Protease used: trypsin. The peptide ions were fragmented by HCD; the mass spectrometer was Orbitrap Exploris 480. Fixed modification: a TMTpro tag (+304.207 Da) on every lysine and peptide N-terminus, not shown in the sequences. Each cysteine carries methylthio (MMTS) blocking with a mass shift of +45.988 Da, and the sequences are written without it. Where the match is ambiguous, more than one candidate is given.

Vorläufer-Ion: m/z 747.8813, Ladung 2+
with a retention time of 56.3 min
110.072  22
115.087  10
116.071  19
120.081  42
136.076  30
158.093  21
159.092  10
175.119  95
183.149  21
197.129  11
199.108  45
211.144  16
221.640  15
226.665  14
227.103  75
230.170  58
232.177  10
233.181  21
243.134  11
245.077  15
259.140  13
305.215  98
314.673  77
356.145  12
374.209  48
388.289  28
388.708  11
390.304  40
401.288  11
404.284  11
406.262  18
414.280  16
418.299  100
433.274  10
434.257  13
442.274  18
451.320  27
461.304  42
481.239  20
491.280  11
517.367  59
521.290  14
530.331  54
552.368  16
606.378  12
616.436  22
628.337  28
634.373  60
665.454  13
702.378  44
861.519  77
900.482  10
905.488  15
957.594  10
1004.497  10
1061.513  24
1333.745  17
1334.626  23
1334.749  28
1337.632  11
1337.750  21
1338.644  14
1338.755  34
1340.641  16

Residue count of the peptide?
It has 10 residues.

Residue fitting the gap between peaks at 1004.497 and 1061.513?
A residue mass of 57.021, that of glycine (G), matches the observed gap of 57.016.

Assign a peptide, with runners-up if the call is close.
EGPLCDELIR (prob. 98%)

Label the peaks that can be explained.
tag ion (305.22), y1 (175.12), y5-NH3++ (314.67), y4 (530.33), y5-NH3 (628.34), y9 (1061.51), y1-NH3 (158.09), a1 (406.26), b1 (434.26), y3 (401.29), b2 (491.28), y8 (1004.50)

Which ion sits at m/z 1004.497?
m/z 1004.497 corresponds to y8, i.e. the last 8 residues (PLCDELIR), charge 1+.